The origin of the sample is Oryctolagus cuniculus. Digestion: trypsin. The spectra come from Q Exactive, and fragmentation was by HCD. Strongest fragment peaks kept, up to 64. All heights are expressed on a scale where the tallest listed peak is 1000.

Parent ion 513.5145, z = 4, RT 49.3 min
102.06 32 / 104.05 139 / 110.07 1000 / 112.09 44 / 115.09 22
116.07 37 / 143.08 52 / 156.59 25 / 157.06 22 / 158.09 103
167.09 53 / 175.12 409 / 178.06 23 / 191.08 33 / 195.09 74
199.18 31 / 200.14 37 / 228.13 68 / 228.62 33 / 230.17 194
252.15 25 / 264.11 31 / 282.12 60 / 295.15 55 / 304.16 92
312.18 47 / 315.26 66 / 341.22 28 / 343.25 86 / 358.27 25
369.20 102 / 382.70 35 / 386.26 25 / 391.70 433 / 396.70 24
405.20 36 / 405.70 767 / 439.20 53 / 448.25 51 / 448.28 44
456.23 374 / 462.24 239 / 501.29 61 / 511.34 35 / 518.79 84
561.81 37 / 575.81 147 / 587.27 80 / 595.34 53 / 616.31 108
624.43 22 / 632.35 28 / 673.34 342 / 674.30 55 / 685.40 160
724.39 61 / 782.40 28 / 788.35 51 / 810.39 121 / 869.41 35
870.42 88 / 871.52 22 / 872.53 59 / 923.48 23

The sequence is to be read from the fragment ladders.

At charge 4+, a precursor m/z of 513.5145 gives a neutral mass of 2050.029 Da.

The y ions, taken from the C-terminus, build up from water plus a proton (19.018):
y1 175.12: +156.10 = R
y2 312.18: +137.06 = H
y3 369.20: +57.02 = G
y4 456.23: +87.03 = S
y5 587.27: +131.04 = M
y6 674.30: +87.03 = S
y7 788.35: +114.05 = N
MH+ - last y ion: 1262.69 = an unassigned stretch

b-ion ladder, read starting at the N-terminus, from a single proton (1.007):
b(n) 386.26: +385.25 = a gap, perhaps R, or G + V, after taking off the terminal +229.16
b(n) 501.29: +115.03 = D
b(n) 616.31: +115.02 = D
b(n) 673.34: +57.03 = G
b(n) 810.39: +137.05 = H
b(n) 923.48: +113.09 = L/I

Between the cleavages of b 923.48 and y 788.35, by the precursor mass: 340.21 = an unassigned stretch

That gives <gap 385.25>DDGHL<gap 340.21>NSMSGHR; these steps do not settle the rest. Each L may be isoleucine.

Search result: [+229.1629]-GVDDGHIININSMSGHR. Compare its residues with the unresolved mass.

[+229.1629]-GV weighs 385.253, for the gap of 385.25.
INI weighs 340.211, for the gap of 340.21.
Calculated mass 2050.022 Da; observed 2050.029 Da.

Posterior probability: 0.99
Annotation:
m/z 104.05: immonium M
m/z 110.07: immonium H
m/z 112.09: immonium R-NH3
m/z 156.59: y2++
m/z 158.09: y1-NH3
m/z 167.09: internal-GH-CO
m/z 175.12: y1
m/z 195.09: internal-GH
m/z 200.14: internal-IN-CO
m/z 228.13: internal-IN
m/z 228.62: y4++
m/z 230.17: intact tag
m/z 264.11: internal-SGH-H2O
m/z 282.12: internal-SGH
m/z 295.15: y2-NH3
m/z 312.18: y2
m/z 341.22: internal-IIN
m/z 358.27: a2
m/z 369.20: y3
m/z 386.26: b2
m/z 396.70: b6-H2O++
m/z 405.70: b6++
m/z 439.20: y4-NH3
m/z 456.23: y4
m/z 462.24: b7++
m/z 501.29: b3
m/z 518.79: b8++
m/z 575.81: b9++
m/z 587.27: y5
m/z 616.31: b4
m/z 632.35: b10++
m/z 673.34: b5
m/z 674.30: y6
m/z 782.40: a6
m/z 788.35: y7
m/z 810.39: b6
m/z 923.48: b7